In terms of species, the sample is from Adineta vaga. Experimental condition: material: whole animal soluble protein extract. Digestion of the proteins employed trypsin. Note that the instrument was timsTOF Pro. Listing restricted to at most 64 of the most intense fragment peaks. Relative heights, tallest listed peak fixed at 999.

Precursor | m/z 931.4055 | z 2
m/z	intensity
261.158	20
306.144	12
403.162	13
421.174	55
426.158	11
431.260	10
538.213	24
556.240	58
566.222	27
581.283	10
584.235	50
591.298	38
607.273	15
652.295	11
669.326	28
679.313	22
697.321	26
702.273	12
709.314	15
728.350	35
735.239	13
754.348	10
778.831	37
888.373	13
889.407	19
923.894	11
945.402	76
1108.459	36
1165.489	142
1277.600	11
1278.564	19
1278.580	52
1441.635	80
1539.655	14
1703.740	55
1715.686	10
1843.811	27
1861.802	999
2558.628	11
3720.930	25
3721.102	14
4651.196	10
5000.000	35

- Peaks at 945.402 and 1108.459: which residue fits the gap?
  The residue matching the gap of 163.057 is tyrosine (Y), residue mass 163.063.

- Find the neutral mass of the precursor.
  1860.796 Da, the result of (m/z minus 1.00728) times 2.

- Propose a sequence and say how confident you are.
  1) SAFDYLGYGC(cam)HC(cam)GLGGK (near certain, 99%)

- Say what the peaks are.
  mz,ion
1861.802,prec
1165.489,y11
1441.635,y13
945.402,y9
556.240,a5
421.174,b4
1703.740,y15
584.235,b5
591.298,y6
778.831,y14++
1108.459,y10
728.350,y7
669.326,a6
566.222,b5-H2O
697.321,b6
679.313,b6-H2O
261.158,y3
1278.564,y12
1539.655,y14-NH3
888.373,y8
403.162,b4-H2O
306.144,b3
431.260,y5
1715.686,b16
754.348,b7